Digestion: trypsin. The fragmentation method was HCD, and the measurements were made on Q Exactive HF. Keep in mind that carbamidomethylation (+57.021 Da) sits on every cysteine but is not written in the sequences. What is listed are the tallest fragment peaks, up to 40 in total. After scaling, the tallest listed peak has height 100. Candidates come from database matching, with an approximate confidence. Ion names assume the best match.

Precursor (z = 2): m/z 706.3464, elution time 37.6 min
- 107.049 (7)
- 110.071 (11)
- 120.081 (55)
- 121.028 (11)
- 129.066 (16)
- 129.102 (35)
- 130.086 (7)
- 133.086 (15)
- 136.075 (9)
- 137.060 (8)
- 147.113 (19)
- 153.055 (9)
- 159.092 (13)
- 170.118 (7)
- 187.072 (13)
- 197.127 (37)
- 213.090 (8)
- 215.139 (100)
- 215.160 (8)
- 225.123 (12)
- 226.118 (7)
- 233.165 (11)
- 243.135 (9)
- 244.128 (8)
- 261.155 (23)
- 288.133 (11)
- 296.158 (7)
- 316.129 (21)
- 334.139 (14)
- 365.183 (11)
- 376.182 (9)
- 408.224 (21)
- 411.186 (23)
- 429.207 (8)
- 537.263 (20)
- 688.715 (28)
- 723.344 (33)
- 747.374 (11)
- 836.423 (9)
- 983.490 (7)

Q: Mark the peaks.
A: 120.081 is Imm-F, 129.102 is y(1)-18, 130.086 is y(1)-17, 147.113 is y(1), 159.092 is Imm-W, 187.072 is AD internal, 215.139 is a(2), 225.123 is b(2)-18, 243.135 is b(2), 244.128 is y(2)-17, 261.155 is y(2), 288.133 is WE-28 internal, 296.158 is b(3)-18, 316.129 is WE internal, 334.139 is ADF internal, 408.224 is y(3), 411.186 is b(4)-18, 537.263 is y(4), 723.344 is y(5), 836.423 is y(6), 983.490 is y(7)

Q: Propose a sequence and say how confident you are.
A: EIADFIWEFNK
P(correct): 0.99

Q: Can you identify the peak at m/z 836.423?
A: m/z 836.423 is labelled y(6), which refers to the last 6 residues (IWEFNK), charge 1+.

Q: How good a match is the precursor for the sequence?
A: The m/z should be 706.3483 in theory, so the error is -2.6 ppm.